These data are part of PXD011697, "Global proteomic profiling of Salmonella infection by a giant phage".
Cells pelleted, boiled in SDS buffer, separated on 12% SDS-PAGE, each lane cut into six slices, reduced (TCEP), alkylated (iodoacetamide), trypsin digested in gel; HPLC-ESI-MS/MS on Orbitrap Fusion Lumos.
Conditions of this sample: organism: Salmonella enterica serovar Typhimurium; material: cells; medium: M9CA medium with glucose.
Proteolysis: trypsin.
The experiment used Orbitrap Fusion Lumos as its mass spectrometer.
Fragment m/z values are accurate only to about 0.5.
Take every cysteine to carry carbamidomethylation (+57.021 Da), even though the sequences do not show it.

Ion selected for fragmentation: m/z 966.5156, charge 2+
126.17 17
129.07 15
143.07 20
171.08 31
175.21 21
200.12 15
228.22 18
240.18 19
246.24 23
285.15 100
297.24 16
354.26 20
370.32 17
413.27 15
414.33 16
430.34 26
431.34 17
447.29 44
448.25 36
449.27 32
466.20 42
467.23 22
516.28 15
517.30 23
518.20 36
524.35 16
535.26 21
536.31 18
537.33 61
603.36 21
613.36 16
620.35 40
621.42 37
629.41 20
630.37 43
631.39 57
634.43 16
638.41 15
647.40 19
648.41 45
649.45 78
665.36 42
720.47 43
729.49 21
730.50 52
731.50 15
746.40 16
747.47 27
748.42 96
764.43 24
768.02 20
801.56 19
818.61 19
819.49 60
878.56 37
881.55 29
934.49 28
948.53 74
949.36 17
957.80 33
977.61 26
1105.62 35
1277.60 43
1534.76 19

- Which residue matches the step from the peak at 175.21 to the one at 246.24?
  For a gap of 71.03, the match is alanine (A), with residue mass 71.04.

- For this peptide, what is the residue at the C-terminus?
  Arginine, R.

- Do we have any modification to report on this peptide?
  No modification to report.

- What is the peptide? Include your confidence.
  {"VANLGSLGDQVNVKAGYAR": "99%"}

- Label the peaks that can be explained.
  y1 175.21, y2 246.24, y4 466.20, y5 537.33, y6 665.36, y7 764.43, y8 878.56, y9 977.61, y10 1105.62, y12 1277.60, y15 1534.76, y15++ 768.02, y17++ 881.55, b2 171.08, b3 285.15, y2-H2O 228.22, y6-H2O 647.40, y7-H2O 746.40, y7-NH3 747.47, b6-H2O 524.35, b7-NH3 638.41, a2 143.07, a4 370.32, p-H2O++ 957.80